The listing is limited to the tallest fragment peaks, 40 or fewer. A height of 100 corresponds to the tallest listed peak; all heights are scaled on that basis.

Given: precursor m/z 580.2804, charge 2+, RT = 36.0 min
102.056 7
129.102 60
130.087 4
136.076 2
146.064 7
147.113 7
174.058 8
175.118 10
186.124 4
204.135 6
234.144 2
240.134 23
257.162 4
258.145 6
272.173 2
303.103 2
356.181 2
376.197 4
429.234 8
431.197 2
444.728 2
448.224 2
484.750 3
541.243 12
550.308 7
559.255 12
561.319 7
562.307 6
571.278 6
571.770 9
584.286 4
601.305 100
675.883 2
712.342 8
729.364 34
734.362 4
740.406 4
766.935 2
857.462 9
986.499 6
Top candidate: [+42.0106]-MEKQPQNSR
Probability: 0.99
Chemical formula: C46H78N16O17S | Matched intensity: 69% | Cleavages seen: 6 of 8 | Protein: Protein O-mannose kinase (POMK, Q9H5K3) | Protein's organism: Homo sapiens | Residues the ladder does not order: P5-Q6, N7-S8
Fragment ions: {"102.056": "Imm-E", "146.064": "a1", "174.058": "b1", "175.118": "y1", "240.134": "internal EK-H2O", "257.162": "internal KQ", "258.145": "internal EK", "303.103": "b2", "356.181": "y6-H2O^2+", "376.197": "y3", "429.234": "y7^2+", "431.197": "b3", "484.750": "y8-H2O^2+", "541.243": "b4-H2O", "559.255": "b4", "571.278": "prec-H2O^2+", "571.770": "prec-NH3^2+", "601.305": "y5", "712.342": "y6-NH3", "729.364": "y6", "857.462": "y7", "986.499": "y8"}

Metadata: Organism(s): Homo sapiens. The sample: strain: HCC1143; material: cells; extract: HLA class I bound peptides (immunoprecipitation); method: Q Exactive. Ions fragmented via HCD.